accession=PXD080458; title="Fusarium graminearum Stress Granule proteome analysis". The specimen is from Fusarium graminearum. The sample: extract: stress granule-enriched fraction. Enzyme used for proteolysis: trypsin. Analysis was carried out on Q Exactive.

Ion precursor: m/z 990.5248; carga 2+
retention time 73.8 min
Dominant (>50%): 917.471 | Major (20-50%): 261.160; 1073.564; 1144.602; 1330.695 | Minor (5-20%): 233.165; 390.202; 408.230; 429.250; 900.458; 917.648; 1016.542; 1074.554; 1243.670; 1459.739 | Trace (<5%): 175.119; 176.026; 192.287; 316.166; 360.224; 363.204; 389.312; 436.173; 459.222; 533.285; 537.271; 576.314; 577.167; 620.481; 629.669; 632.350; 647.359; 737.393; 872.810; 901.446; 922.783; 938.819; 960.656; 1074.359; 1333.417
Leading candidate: FIFLESVAGVPGMVGGMLR, 99%
Chemical formula: C91H146N22O23S2
Calculated monoisotopic mass: 1979.0373 Da
Explained intensity: 77%
Cleavages seen: 12 of 18
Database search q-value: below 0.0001
Protein's organism: Gibberella zeae
Precursor neutral mass: 1979.035 Da
Assigned peaks: {"y1": 175.119, "a2": 233.165, "b2": 261.160, "internal FLE": 390.202, "b3": 408.230, "y5": 533.285, "y6": 632.350, "b6": 737.393, "y9-NH3": 900.458, "y9": 917.471, "y10": 1016.542, "y11": 1073.564, "y12": 1144.602, "y13": 1243.670, "y14": 1330.695, "y15": 1459.739}